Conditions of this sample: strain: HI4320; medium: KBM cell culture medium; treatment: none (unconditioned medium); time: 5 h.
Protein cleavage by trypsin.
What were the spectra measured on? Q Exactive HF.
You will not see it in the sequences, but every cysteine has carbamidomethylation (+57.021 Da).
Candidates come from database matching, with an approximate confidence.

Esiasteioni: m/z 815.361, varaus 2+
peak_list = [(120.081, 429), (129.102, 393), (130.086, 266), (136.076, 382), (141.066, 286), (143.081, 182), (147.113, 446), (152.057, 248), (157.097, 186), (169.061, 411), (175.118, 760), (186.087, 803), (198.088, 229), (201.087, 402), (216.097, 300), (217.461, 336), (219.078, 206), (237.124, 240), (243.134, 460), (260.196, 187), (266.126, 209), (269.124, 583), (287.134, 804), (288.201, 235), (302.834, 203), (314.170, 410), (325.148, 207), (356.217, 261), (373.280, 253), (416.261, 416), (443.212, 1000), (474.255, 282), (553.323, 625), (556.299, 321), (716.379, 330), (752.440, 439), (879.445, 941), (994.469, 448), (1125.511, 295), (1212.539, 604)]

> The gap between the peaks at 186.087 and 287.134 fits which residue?
The two peaks differ by 101.047; this matches threonine (T), residue mass 101.048.

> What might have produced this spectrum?
ANTMSMDYYHQIR (confident, 99%)

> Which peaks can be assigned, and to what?
  136.08 immonium Y
  169.06 b2-NH3
  175.12 y1
  186.09 b2
  198.09 internal-NT-H2O
  216.10 internal-NT
  219.08 internal-MS
  266.13 internal-HQ
  269.12 b3-H2O
  287.13 b3
  288.20 y2
  416.26 y3
  553.32 y4
  716.38 y5
  879.45 y6
  994.47 y7
  1125.51 y8
  1212.54 y9

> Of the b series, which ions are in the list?
b2 and b3.

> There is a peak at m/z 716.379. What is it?
m/z 716.379: y5, the last 5 residues (YHQIR), charge 1+.

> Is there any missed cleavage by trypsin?
None present.